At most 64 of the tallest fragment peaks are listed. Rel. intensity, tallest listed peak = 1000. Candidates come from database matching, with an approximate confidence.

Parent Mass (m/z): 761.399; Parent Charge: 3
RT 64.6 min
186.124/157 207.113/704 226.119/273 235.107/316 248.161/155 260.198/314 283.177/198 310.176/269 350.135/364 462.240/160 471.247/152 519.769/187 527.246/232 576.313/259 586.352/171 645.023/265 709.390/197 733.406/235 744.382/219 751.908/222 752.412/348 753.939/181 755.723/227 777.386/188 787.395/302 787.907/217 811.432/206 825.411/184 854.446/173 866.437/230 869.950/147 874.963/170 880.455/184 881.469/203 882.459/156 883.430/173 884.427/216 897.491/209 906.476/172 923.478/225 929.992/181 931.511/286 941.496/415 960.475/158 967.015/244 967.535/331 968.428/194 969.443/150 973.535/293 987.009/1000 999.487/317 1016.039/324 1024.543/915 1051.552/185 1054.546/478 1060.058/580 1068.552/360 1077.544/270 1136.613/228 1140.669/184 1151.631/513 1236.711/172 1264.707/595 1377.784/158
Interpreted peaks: y(2)+ at 310.176, y(6)+ at 709.390, y(14)++ at 874.963, y(15)++ at 931.511, y(16)++ at 967.015, y(16)+++ at 645.023, y(17)++ at 1024.543, y(18)++ at 1060.058, b(2)+ at 235.107, b(3)+ at 350.135, b(13)++ at 787.395, b(15)++ at 880.455, b(16)++ at 929.992, b(17)++ at 987.009, b(18)++ at 1068.552, y(17)-NH3++ at 1016.039, y(18)-NH3++ at 1051.552, a(2)+ at 207.113, p-NH3+++ at 755.723
Proposed sequence: YADALQEIIRERDVSVNYK [very strong]
PTMs: none
Monoisotopic mass: 2281.1703 Da
Matched intensity: 40%
Bonds covered: 10 of 18
Protein: Sulfide:quinone oxidoreductase, mitochondrial (Sqor, Q9R112)
Residues: 242-260
Taxon: Mus musculus
Order not shown by the fragments: Q6-D13, V14-S15

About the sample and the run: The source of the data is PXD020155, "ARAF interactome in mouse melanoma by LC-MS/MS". The sample was prepared from Mus musculus. Conditions of this sample: strain: NRAS-mutated mouse melanoma cells; material: cultured melanoma cells; medium: HAM F-12 with 10% fetal bovine serum; extract: anti-ARAF immunoprecipitation, on-bead tryptic digest. Proteins were proteolysed with trypsin. Precursors were fragmented using HCD; instrument: Q Exactive HF-X.